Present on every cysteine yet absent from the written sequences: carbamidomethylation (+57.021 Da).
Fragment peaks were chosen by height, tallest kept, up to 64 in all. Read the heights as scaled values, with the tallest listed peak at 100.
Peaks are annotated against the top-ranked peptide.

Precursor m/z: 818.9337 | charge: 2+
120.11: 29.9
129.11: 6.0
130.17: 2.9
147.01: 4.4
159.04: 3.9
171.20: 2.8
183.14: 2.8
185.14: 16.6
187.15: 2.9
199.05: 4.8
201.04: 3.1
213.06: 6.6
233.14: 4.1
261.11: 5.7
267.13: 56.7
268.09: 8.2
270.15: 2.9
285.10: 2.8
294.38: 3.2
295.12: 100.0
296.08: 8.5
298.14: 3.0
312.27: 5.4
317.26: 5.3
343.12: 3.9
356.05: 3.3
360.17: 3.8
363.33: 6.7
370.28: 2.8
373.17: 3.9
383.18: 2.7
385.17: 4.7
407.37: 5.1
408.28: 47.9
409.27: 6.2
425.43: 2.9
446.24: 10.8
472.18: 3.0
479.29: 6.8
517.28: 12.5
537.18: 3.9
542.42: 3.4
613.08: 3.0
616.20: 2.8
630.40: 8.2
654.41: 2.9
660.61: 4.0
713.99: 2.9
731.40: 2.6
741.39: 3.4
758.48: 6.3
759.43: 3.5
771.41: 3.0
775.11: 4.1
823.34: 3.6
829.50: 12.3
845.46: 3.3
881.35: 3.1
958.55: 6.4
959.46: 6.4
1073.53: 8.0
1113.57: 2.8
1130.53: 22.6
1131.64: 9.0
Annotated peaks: 147.01 is y1 | 317.26 is y3 | 446.24 is y4 | 517.28 is y5 | 630.40 is y6 | 758.48 is y7 | 829.50 is y8 | 958.55 is y9 | 1073.53 is y10 | 1130.53 is y11 | 295.12 is b2 | 408.28 is b3 | 129.11 is y1-H2O | 741.39 is y7-NH3 | 1113.57 is y11-NH3 | 267.13 is a2 | 479.29 is a4 | 409.27 is b3 isotope | 759.43 is y7 isotope | 1131.64 is y11 isotope
Possible sequences:
- FFLVGDEAQIAEGLK: 99%
Modifications: none
Monoisotopic mass: 1635.8508 Da
Error: +1.2 ppm
Share of listed intensity explained: 62%
Source protein: Phosphate acyltransferase (plsX, A0ABU5LQW8)
Measured neutral mass: 1635.853 Da

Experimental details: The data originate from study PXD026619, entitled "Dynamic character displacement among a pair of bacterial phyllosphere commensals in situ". The study's record names Rhizobium sp. Leaf68 and Sphingomonas sp. Leaf257. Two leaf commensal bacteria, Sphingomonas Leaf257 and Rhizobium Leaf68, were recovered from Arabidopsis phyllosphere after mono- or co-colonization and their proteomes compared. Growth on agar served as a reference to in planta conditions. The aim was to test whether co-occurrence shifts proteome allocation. Cell pellets lysed in urea with sonication, reduced, alkylated, trypsin digested, C18 desalted; analysed by nanoUPLC on Orbitrap Fusion Tribrid, 3% ACN/0.1% FA resolubilization. enzyme=trypsin. The instrument in this experiment was Orbitrap Fusion; ions were fragmented by HCD. Fragments were measured at unit resolution, so match them within 0.5 m/z.